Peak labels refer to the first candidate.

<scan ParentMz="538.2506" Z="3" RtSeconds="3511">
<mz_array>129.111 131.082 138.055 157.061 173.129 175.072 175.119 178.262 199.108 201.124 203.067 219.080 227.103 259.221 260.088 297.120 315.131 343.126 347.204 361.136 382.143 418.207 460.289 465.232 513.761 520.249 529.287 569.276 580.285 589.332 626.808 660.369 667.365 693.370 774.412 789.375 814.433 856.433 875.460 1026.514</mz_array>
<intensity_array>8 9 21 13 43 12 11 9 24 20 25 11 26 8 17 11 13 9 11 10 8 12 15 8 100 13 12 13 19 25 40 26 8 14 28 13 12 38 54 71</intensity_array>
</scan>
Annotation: 513.761 y8++, 1026.514 y8+, 626.808 y10++, 203.067 b2+, 260.088 b3+, 569.276 y9-H2O++, 175.072 a2+, 814.433 y6+, 175.119 y1+, 361.136 b4+, 343.126 b4-H2O+, 465.232 y7++, 667.365 y5+
Peptide matches:
1) SDGTPEPDFQHQVR - 0.99
Precursor mass error: +1.4 ppm
Bond coverage: 8 of 13
Source protein: Probable translation initiation inhibitor protein (RHE_CH00602, Q2KCL8)
Residues: 41-54
Species: Rhizobium etli

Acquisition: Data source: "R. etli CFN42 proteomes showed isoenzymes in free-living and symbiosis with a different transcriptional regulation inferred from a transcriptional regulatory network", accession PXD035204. Sample: Rhizobium etli CFN 42. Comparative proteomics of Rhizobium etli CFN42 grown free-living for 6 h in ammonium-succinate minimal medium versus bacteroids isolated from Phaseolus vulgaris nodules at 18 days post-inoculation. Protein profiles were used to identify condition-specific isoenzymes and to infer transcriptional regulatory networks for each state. Sample conditions: strain: CFN42; material: free-living cells; setting: free-living culture; time: 6 h growth; medium: minimal medium with ammonium chloride and succinate. The proteins had been digested by trypsin. MS instrument: LTQ | fragmentation: HCD.